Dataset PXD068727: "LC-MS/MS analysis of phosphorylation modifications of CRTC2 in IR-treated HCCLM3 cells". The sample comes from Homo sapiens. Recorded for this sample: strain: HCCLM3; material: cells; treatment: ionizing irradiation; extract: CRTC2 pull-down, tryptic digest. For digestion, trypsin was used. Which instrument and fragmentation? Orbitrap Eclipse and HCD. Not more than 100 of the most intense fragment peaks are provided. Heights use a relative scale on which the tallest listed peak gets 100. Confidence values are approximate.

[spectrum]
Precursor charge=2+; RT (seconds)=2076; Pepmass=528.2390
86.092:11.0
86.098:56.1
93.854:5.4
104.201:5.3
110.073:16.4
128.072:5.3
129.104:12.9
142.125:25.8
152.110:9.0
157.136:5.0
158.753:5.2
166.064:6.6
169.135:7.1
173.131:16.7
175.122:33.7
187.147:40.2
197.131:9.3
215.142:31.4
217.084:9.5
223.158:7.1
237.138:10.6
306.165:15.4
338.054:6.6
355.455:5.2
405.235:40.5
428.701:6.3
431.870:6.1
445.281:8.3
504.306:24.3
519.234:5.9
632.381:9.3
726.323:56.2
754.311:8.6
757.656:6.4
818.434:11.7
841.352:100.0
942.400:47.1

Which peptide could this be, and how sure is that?
LTDC(cys)VVMR
Probability correct: 90%
Competing matches: none

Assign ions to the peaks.
86.10 immonium L/I, 175.12 y1, 187.15 a2, 197.13 b2-18, 215.14 b2, 217.08 int. TD, 306.17 y2, 338.05 int. DC(cys), 405.24 y3, 504.31 y4, 726.32 y5, 841.35 y6, 942.40 y7

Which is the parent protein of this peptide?
Heterogeneous nuclear ribonucleoprotein A1 (HNRNPA1, P09651), residues 40 to 47; it is shared, with other genes numbering 4.

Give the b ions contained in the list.
b2.

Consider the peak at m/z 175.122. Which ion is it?
That's y1 at m/z 175.122, in other words the last residue (R), charge 1+.

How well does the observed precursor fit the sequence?
The m/z calculates to 528.2378, so the error is +2.4 ppm.